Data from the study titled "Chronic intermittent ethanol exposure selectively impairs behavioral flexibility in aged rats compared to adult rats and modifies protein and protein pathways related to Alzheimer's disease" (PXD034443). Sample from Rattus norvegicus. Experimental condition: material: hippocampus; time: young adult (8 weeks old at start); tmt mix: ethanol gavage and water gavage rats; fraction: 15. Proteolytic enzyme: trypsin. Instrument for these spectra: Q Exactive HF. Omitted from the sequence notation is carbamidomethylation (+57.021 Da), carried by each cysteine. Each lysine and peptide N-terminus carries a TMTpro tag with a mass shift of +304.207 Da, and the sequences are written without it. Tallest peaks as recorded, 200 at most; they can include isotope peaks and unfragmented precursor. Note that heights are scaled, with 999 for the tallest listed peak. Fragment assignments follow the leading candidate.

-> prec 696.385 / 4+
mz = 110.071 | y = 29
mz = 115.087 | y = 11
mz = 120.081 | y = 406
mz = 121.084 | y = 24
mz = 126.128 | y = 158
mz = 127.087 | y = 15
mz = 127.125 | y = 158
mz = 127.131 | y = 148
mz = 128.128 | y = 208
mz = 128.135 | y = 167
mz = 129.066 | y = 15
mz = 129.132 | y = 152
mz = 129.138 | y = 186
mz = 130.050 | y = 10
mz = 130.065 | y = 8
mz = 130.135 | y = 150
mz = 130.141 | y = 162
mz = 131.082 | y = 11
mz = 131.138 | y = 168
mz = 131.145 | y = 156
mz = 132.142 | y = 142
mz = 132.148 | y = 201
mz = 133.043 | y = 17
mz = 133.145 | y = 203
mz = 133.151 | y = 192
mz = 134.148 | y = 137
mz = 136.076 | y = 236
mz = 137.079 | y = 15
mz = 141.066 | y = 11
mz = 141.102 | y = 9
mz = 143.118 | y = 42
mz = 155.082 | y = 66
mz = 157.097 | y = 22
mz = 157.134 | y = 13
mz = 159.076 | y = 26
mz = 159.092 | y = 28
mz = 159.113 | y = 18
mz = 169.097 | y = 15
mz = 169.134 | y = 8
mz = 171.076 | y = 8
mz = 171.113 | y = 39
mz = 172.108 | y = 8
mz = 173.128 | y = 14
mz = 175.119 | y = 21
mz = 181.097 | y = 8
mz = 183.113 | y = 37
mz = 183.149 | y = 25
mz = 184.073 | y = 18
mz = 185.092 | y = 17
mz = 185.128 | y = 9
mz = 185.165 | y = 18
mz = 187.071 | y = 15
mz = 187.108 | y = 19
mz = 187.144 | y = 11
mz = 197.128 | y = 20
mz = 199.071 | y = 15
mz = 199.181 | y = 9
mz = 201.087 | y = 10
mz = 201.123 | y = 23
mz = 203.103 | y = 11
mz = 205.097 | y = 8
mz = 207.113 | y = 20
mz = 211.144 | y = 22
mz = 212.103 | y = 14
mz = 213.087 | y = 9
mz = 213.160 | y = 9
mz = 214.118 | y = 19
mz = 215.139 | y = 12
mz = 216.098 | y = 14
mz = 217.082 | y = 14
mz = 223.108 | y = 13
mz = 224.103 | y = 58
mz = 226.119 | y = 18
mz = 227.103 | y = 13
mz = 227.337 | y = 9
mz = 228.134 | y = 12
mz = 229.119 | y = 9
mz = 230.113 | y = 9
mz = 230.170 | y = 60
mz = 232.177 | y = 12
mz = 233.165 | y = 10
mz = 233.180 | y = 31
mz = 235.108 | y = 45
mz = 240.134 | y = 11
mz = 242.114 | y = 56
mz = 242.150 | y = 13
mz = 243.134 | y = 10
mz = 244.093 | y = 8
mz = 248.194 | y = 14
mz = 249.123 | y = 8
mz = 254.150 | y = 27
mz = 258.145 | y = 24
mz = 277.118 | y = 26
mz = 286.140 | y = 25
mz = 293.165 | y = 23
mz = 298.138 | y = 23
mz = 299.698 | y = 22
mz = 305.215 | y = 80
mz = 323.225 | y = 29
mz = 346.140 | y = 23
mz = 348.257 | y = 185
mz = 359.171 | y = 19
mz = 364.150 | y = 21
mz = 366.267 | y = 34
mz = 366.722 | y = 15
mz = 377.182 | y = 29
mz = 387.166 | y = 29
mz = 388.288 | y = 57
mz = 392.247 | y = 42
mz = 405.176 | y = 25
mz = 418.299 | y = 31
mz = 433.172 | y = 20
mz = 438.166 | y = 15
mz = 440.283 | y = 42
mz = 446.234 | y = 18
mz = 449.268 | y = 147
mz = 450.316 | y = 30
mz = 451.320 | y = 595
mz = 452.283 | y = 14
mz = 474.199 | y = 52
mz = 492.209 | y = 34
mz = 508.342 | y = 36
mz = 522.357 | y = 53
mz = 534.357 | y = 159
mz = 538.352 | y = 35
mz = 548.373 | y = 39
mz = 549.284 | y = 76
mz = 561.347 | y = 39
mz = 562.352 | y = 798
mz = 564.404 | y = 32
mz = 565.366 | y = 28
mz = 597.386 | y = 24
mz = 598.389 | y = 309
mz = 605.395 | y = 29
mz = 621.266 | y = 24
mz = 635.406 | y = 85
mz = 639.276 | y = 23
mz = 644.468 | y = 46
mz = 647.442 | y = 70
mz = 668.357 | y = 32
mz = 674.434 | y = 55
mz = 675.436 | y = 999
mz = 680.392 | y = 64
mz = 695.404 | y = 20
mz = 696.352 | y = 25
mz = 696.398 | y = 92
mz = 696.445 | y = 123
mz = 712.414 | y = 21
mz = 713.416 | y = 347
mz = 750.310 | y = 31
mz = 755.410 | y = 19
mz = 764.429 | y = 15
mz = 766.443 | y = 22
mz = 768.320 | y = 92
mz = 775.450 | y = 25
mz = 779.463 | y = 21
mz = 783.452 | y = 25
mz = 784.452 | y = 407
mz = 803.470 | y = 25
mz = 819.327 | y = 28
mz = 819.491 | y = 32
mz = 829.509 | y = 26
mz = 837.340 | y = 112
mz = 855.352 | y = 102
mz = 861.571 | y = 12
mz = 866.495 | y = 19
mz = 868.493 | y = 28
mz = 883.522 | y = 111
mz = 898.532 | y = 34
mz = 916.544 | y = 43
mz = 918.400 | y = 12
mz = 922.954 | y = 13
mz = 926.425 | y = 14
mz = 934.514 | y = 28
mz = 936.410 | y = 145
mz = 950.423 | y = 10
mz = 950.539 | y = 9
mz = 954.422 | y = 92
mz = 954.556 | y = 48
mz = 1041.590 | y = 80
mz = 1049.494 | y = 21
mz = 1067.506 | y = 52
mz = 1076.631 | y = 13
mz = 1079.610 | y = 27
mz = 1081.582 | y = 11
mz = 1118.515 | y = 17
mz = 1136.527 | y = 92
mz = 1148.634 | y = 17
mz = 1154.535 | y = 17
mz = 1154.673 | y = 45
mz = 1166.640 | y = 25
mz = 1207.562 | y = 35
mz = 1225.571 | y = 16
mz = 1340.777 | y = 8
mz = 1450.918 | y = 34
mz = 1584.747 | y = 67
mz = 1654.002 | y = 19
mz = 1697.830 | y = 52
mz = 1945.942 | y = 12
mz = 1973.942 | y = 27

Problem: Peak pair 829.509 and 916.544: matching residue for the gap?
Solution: Here the gap is 87.035, a match for serine (S) with its residue mass of 87.032.

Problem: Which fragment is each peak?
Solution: [(451.320, "y1 +K"), (598.389, "y2 +F"), (299.698, "y2(2+)"), (713.416, "y3 +D"), (784.452, "y4 +A"), (883.522, "y5 +V"), (954.556, "y6 +A"), (1041.590, "y7 +S"), (1154.673, "y8 +L"), (1340.777, "y10 +SV"), (392.247, "b1 +S"), (449.268, "b2 +G"), (562.352, "b3 +I"), (675.436, "b4 +I"), (829.509, "b6 +PG"), (916.544, "b7 +S"), (1079.610, "b8 +Y"), (1166.640, "b9 +S"), (695.404, "y3-H2O"), (766.443, "y4-H2O"), (866.495, "y5-NH3"), (898.532, "b7-H2O"), (1148.634, "b9-H2O"), (534.357, "a3"), (647.442, "a4"), (127.087, "internal-PG-CO"), (131.082, "internal-SA-CO"), (141.066, "internal-SA-H2O"), (143.118, "internal-GI-CO"), (155.082, "internal-PG"), (159.076, "internal-SA"), (159.113, "internal-SV-CO"), (169.097, "internal-SV-H2O"), (171.113, "internal-GI"), (173.128, "internal-LS-CO"), (183.113, "internal-LS-H2O"), (183.149, "internal-IP-CO"), (185.165, "internal-VL-CO"), (187.071, "internal-AD"), (187.108, "internal-SV"), (199.071, "internal-ES-H2O"), (201.123, "internal-LS"), (207.113, "internal-SF-CO"), (211.144, "internal-IP"), (213.160, "internal-VL"), (217.082, "internal-ES"), (224.103, "internal-PGS-H2O"), (235.108, "internal-SF"), (240.134, "internal-SAV-H2O"), (242.114, "internal-PGS"), (242.150, "internal-AVA"), (249.123, "internal-FE-CO"), (258.145, "internal-SAV"), (277.118, "internal-FE"), (286.140, "internal-VAD"), (346.140, "internal-SFE-H2O"), (364.150, "internal-SFE"), (405.176, "internal-PGSY"), (492.209, "internal-PGSYS"), (639.276, "internal-PGSYSF"), (120.081, "immonium F"), (136.076, "immonium Y"), (305.215, "tag ion"), (126.128, "reporter ion"), (127.125, "reporter ion"), (127.131, "reporter ion"), (128.128, "reporter ion"), (128.135, "reporter ion"), (129.132, "reporter ion"), (129.138, "reporter ion"), (130.135, "reporter ion"), (130.141, "reporter ion"), (131.138, "reporter ion"), (131.145, "reporter ion"), (132.142, "reporter ion"), (132.148, "reporter ion"), (133.145, "reporter ion"), (133.151, "reporter ion"), (134.148, "reporter ion"), (121.084, "immonium F iso1"), (137.079, "immonium Y iso1")]

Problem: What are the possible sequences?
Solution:
1. SGIIPGSYSFESVLSAVADFK, probability 99%

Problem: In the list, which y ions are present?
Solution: y1, y2, y3, y4, y5, y6, y7, y8 and y10.